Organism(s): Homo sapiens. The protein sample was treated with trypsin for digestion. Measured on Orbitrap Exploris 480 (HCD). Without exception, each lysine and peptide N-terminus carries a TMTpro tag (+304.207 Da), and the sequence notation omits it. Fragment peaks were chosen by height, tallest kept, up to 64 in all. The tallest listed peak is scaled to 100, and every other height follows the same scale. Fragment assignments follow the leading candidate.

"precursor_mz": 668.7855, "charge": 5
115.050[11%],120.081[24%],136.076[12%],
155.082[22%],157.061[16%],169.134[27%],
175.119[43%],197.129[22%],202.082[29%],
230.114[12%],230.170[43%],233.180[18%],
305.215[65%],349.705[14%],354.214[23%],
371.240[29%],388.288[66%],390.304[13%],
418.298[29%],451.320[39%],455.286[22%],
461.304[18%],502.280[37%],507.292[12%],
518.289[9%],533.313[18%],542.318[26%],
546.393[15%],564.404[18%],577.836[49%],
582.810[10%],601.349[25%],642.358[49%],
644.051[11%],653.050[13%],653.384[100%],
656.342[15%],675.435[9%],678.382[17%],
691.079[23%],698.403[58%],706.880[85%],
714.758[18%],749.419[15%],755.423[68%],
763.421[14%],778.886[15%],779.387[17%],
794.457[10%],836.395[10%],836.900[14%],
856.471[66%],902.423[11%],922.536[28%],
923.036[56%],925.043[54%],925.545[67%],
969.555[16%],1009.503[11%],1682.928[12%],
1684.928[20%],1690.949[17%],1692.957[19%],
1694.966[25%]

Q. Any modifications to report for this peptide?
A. None.

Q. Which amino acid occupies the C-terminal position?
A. R, arginine.

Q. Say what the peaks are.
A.
175.119: y1+ +R
371.240: y3+ +PV
502.280: y4+ +M
601.349: y5+ +V
698.403: y6+ +P
349.705: y6++
755.423: y7+ +G
856.471: y8+ +T
969.555: y9+ +L
455.286: b3++ +KGD
542.318: b5++ +SS
577.836: b6++ +A
642.358: b7++ +E
706.880: b8++ +E
763.421: b9++ +L
653.384: b10+++ +K
691.079: b11+++ +L
714.758: b12+++ +A
354.214: y3-NH3+
533.313: b5-H2O++
155.082: internal-GP
169.134: internal-PV-CO
197.129: internal-PV
230.114: internal-TQ
546.393: internal-LK
675.435: internal-ELK
305.215: tag ion

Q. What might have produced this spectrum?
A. KGDSSAEELKLATQLTGPVMPVR
Certainty: 99%

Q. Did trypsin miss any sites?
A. The count is 2, after K1 and K10.

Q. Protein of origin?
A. Large ribosomal subunit protein eL13 (RPL13, P26373), residues 136 to 158.

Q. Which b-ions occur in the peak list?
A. b3, b5, b6, b7, b8, b9, b10, b11 and b12.